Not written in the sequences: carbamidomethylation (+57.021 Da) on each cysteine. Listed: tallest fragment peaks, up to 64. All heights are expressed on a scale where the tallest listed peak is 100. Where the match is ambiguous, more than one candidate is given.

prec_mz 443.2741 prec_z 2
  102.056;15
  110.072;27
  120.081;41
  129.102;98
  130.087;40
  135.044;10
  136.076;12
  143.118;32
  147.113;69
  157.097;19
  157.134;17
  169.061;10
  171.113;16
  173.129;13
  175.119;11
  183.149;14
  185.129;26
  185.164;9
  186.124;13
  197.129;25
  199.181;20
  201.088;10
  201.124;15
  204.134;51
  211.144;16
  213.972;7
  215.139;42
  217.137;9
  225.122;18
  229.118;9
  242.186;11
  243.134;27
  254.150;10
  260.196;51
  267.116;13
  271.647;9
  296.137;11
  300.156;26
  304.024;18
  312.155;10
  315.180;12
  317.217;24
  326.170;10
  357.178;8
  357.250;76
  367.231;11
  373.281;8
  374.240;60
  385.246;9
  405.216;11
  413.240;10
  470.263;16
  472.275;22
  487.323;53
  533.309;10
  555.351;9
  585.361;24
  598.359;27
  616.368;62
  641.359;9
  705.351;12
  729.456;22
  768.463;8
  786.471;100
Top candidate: VGIELGLGK
Assignment confidence: almost certain, 99%
Other candidates: none
Mods: none
Formula: C40H72N10O12
Monoisotopic mass: 884.5331 Da
Mass error: +0.6 ppm
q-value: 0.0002
Protein match: Outer membrane protein (HCBAA847_0961, A0AAI8MM87)
Residues: 61-69
Taxon: Helicobacter cinaedi
Order not fixed by the main ion series: none
Interpreted peaks: 147.113 is y1, 204.134 is y2, 317.217 is y3, 374.240 is y4, 487.323 is y5, 616.368 is y6, 729.456 is y7, 786.471 is y8, 157.097 is b2, 130.087 is y1-17, 186.124 is y2-18, 598.359 is y6-18, 768.463 is y8-18, 129.102 is a2, 242.186 is a3, 143.118 is internal GI-28, 171.113 is internal GI, 215.139 is internal IE-28, 225.122 is internal IE-18, 243.134 is internal IE, 300.156 is internal GIE, 413.240 is internal GIEL, 102.056 is immonium E

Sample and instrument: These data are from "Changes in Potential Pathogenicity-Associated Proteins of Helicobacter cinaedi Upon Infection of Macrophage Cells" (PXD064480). This sample is of Helicobacter cinaedi CCUG 18818 = ATCC BAA-847 origin. Sample details: strain: ATCC BAA-847. Proteins were subjected to digestion with trypsin. The instrument was Q Exactive HF.